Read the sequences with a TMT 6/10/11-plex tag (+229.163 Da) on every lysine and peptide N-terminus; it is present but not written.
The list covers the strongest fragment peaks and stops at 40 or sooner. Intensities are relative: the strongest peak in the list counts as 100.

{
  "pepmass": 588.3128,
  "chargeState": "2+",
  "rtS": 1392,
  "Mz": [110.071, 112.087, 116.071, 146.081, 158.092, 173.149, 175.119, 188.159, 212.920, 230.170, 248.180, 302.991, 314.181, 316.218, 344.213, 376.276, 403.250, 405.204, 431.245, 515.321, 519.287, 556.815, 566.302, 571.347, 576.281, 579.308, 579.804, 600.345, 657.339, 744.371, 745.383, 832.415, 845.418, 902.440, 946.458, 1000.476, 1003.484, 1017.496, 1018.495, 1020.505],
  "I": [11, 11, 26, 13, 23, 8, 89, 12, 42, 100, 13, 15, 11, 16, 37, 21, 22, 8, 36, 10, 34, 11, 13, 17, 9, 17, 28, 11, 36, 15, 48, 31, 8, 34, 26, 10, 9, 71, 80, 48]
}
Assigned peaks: y1 +R = 175.119, y5 = 519.287, y7 +PE = 745.383, y8 +S = 832.415, b1 +N = 344.213, b2 +S = 431.245, b4 +PE = 657.339, b5 +S = 744.371, b6 +T = 845.418, b7 +G = 902.440, y1-NH3 = 158.092, y3-NH3 = 314.181, a1 = 316.218, a2 = 403.250, precursor-H2O^2 = 579.308, precursor-NH3^2 = 579.804, Imm-R-NH3 = 112.087, tag ion = 230.170
Call: NSPESTGVR (0.99)
Monoisotopic mass: 1174.6145 Da
Matched intensity: 55%
Cleavages seen: 7 of 8
Precursor neutral mass: 1174.611 Da
Order taken from the database: P3-E4

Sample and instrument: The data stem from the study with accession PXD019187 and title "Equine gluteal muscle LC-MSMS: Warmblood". This sample is of Equus caballus origin. Experimental condition: strain: Warmblood; material: gluteus medius muscle; mixed groups: myofibrillar myopathy and control horses in one TMT10 set; extract: RIPA buffer protein extract, tryptic peptides. Protein digestion was performed with trypsin. Acquisition was done on Q Exactive HF.